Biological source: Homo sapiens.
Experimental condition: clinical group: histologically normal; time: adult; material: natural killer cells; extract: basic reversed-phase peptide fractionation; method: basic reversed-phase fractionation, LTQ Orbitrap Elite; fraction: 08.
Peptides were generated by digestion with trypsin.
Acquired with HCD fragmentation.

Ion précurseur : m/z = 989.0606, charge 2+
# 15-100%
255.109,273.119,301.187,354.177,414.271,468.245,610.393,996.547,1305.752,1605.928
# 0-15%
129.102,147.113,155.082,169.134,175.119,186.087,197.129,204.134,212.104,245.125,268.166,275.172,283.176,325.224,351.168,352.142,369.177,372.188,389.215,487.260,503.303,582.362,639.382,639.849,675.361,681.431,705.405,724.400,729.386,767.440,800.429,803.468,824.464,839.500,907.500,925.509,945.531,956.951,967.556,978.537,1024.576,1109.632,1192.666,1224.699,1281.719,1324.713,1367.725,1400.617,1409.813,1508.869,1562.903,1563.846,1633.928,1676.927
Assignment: (carb)-AASVPVKGSLGQGTAPVLPGK 99%
Mods: carbamylation on the N-terminus
Chemical formula: C87H149N25O27
Precursor mass error: +0.6 ppm
Matched intensity: 69%
Bonds covered: 16 of 20
Organism: Homo sapiens
Order not fixed by the main ion series: A1-A2, S9-L10, G13-T14, P16-V17
Peak identities:
129.102 y1-H2O+
147.113 y1+
155.082 internal PG
169.134 internal VP-CO
186.087 b2+
197.129 internal VP
204.134 y2+
245.125 a3+
255.109 b3-H2O+
268.166 internal APV
273.119 b3+
283.176 y3-H2O+
301.187 y3+
325.224 internal PVK
354.177 b4-H2O+
372.188 b4+
414.271 y4+
582.362 internal PVKGSL
610.393 y6+
639.849 b14-H2O++
675.361 b15-H2O++
681.431 y7+
705.405 y15++
803.468 y17++
839.500 y9+
907.500 b20-NH3++
967.556 y10+
1024.576 y11+
1224.699 y13+
1281.719 y14+
1367.725 b15+
1409.813 y15+
1508.869 y16+
1563.846 b17+
1605.928 y17+
1676.927 b18+